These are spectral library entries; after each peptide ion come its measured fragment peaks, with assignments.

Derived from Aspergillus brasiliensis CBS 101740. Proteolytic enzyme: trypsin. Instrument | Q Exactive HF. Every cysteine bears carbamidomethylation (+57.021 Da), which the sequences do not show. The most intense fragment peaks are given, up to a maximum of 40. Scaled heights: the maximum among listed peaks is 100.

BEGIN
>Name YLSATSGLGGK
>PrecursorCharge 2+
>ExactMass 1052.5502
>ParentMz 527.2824
peak peak_mz I Ion
1 84.08 25 K-NH3 immonium
2 86.10 42 L/I immonium
3 86.25 8
4 105.41 7
5 110.07 9
6 120.08 28
7 129.10 19 y1-H2O
8 136.08 100 Y immonium
9 140.93 8
10 147.11 14 y1
11 175.35 8
12 191.89 8
13 197.45 7
14 244.16 14
15 249.16 51 a2
16 261.16 12 y3
17 274.19 8
18 341.14 9
19 431.26 11 y5
20 619.34 11 y7
21 777.41 38 y9
END
Est. probability: 99%

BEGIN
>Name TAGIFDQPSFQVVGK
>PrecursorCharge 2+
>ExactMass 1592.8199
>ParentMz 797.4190
peak peak_mz I Ion
1 120.08 34 F immonium
2 121.62 10
3 129.10 25 y1-H2O
4 136.07 28
5 143.12 36 int GI-CO
6 145.10 19 a2
7 147.11 13 y1
8 159.09 9
9 171.11 10 int GI
10 173.09 38 b2
11 173.13 13
12 193.10 15
13 204.13 29 y2
14 230.11 100 b3
15 263.10 10 int FD
16 303.20 22 y3
17 315.20 41 a4
18 325.18 9 b4-H2O
19 326.43 10
20 343.20 18 b4
21 402.27 16 y4
22 460.21 24 int QPSF
23 503.28 10
24 531.29 9
25 559.28 27 int PSFQV
26 658.35 11
27 670.31 9
28 687.41 15
29 756.40 13
30 861.48 82 y8
31 863.38 10
32 923.97 9
33 971.53 9 y9-H2O
34 972.50 22
35 989.53 10 y9
36 1044.59 10
37 1052.62 13
38 1104.56 32 y10
39 1142.63 11
40 1251.63 41 y11
END
Est. probability: 99%

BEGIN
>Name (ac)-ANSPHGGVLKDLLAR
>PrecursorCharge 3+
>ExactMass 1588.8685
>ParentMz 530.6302
peak peak_mz I Ion
1 110.07 19 H immonium
2 112.62 13
3 114.05 37 b1
4 120.08 56
5 121.64 17
6 129.10 100
7 132.10 14
8 136.08 28
9 147.11 22
10 153.25 17
11 157.88 13
12 158.86 17
13 173.13 16
14 175.12 56 y1
15 185.16 17
16 212.20 14
17 228.10 33 b2
18 229.12 16
19 275.70 18
20 302.60 85
21 345.22 15
22 472.32 60 y4
23 525.21 15
24 587.35 98 y5
25 589.85 54 y11²⁺
26 594.84 30
27 638.88 22
28 715.45 25 y6
29 730.90 16
30 752.35 16
31 762.36 29 b8
32 828.55 15
33 1041.63 35 y10
34 1042.66 17
35 1523.56 17
END
Est. probability: 99%

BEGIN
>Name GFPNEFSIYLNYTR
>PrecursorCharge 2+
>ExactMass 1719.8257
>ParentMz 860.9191
peak peak_mz I Ion
1 120.08 69 F immonium
2 121.63 18
3 129.07 15
4 129.10 38
5 130.06 21
6 133.45 15
7 136.08 32 Y immonium
8 175.12 52 y1
9 184.11 14 int PN-CO
10 198.50 13
11 201.12 20 int SI
12 212.10 47 int PN
13 341.15 61 int PNE
14 443.19 17
15 553.27 29 y4
16 666.35 28 y5
17 829.42 69 y6
18 830.44 22
19 942.50 34 y7
20 1029.53 100 y8
21 1176.61 74 y9
22 1177.59 26
23 1305.65 54 y10
24 1320.59 23
25 1419.67 19 y11
26 1516.76 21 y12
27 1517.74 21
END
Est. probability: 99%